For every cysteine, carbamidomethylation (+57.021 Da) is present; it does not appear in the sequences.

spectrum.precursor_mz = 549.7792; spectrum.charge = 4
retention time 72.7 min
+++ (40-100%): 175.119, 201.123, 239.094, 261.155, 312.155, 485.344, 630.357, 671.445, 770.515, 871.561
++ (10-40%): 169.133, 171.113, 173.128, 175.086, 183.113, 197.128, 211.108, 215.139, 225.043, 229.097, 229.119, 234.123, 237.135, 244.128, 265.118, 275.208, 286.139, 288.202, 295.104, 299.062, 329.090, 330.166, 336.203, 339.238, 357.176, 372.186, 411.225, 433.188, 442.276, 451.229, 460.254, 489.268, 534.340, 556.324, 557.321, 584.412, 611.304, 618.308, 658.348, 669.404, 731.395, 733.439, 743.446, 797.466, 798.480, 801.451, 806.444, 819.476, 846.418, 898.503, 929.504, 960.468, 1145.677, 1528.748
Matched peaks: a2 (234.123), y2-NH3 (244.128), y2 (261.155), y3-H2O (372.186), y4 (489.268), y5 (618.308), y6 (731.395), y7 (846.418), y8 (960.468), y13 (1528.748)
Sequence: NFAVVHPVEDKNDLEVENK, high
Modified residues: none
Formula: C96H150N26O33
Calculated monoisotopic mass: 2195.0859 Da
Precursor mass error: +0.8 ppm
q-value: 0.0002
Precursor neutral mass: 2195.088 Da

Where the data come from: Source organism: Schistosoma mansoni. Sample conditions: material: male posterior third (back end); time: adult, 45 days after mouse infection; sex: male. Digest: trypsin.